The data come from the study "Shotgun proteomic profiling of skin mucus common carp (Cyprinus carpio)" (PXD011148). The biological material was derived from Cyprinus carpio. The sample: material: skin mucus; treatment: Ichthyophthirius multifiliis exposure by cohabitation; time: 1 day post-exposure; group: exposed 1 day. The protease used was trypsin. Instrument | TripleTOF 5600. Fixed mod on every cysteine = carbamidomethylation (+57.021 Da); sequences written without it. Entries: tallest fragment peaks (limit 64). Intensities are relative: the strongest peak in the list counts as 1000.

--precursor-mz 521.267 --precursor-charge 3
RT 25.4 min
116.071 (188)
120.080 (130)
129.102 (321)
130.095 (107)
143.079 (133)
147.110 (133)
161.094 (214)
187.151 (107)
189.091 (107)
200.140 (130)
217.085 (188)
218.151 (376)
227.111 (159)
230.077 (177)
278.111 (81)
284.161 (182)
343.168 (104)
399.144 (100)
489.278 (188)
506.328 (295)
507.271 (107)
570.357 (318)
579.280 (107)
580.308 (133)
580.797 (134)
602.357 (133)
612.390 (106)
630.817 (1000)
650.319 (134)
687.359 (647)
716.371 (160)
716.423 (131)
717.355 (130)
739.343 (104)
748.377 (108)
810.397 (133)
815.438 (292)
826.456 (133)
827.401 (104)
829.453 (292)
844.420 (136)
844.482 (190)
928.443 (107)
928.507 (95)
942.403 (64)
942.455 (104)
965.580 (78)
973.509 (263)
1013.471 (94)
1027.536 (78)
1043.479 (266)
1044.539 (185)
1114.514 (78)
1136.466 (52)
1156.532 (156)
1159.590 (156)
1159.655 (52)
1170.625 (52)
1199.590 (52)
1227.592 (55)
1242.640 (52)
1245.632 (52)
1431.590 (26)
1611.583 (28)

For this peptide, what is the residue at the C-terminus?
Residue: lysine (K).

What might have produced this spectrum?
#1 STITDAEQNLRDAK - very strong, 99%

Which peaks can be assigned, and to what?
630.817,y11^2+
687.359,y12^2+
218.151,y2
129.102,y1-18
973.509,y8
161.094,a2
489.278,y4
1044.539,y9
284.161,b3-18
1159.590,y10
602.357,y5
826.456,y7-18
200.140,y2-18
1027.536,y9-17
942.403,b9-18

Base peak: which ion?
The ion observed at m/z 630.817 is y11^2+. It represents the last 11 residues (TDAEQNLRDAK), charge 2+.